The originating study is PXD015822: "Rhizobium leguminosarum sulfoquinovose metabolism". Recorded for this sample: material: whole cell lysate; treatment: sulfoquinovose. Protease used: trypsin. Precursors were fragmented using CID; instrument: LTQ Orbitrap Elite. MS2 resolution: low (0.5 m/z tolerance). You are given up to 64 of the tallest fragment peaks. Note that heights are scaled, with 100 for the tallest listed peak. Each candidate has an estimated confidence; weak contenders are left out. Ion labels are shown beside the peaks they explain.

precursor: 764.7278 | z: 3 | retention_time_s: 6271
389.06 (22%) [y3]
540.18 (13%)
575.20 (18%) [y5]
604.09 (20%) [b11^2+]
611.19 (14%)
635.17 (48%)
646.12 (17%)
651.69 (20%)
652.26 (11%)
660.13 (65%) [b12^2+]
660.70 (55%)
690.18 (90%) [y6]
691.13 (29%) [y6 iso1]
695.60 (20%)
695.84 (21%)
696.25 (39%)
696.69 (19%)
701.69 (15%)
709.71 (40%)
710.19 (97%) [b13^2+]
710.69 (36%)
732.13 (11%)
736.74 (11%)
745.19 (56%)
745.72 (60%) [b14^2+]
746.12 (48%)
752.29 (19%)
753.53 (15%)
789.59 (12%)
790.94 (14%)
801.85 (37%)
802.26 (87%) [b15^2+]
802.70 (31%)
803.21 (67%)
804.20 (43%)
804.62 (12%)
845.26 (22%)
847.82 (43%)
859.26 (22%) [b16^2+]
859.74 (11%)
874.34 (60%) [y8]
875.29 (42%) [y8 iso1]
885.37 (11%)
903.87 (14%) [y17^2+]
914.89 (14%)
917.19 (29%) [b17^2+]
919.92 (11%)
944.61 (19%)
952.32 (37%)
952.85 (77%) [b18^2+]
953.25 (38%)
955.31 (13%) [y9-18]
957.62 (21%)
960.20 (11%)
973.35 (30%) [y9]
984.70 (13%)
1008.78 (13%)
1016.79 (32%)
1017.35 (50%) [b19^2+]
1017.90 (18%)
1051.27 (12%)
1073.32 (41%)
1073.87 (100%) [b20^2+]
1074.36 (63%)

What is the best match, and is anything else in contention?
DENQLHAAVVELVALDDAEIK, probability 99%

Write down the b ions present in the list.
b11, b12, b13, b14, b15, b16, b17, b18, b19 and b20.